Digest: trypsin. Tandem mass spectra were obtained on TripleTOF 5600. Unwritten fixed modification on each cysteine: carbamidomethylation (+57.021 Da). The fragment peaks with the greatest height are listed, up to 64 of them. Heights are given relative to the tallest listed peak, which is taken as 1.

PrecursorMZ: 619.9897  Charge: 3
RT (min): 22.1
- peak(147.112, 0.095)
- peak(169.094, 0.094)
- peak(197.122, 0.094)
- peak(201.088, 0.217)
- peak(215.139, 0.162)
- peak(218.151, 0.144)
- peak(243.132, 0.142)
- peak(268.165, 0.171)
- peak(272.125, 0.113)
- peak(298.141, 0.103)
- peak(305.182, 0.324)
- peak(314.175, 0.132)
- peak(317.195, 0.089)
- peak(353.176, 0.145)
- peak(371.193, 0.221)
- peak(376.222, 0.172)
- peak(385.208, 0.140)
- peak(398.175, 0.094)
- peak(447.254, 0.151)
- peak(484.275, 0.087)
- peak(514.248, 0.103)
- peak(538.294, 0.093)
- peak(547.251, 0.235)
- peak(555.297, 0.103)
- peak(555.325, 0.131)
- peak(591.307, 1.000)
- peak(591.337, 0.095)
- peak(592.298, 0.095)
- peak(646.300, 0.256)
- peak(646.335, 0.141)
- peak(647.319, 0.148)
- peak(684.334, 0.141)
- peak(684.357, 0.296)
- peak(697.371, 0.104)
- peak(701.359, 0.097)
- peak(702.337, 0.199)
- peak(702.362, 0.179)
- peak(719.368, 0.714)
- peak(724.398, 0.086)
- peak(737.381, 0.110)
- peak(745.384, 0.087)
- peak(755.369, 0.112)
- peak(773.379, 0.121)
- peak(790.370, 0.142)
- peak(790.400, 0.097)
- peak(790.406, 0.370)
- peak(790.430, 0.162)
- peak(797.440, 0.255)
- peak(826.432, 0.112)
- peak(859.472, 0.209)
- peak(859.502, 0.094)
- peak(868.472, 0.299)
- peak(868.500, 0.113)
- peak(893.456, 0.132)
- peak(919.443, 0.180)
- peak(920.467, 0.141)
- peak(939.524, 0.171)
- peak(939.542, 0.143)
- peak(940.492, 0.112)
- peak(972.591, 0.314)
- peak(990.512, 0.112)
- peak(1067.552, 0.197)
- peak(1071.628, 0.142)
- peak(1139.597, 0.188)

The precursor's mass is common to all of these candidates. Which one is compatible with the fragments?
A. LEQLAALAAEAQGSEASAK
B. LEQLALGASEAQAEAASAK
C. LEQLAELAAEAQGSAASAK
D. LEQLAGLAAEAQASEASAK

Answer: C

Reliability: 99%
Peak assignments: y1 147.112; y2 218.151; y3 305.182; y4 376.222; y5 447.254; y7 591.307; y8 719.368; y9 790.406; y10 919.443; b2 243.132; b3 371.193; b4 484.275; b6 684.357; b7 797.440; b8 868.472; b9 939.524; b11 1139.597; y8-H2O 701.359; y8-NH3 702.337; y9-NH3 773.379; b3-H2O 353.176; b5-NH3 538.294; a2 215.139; int AE 201.088; int AAE 272.125; int AELA 385.208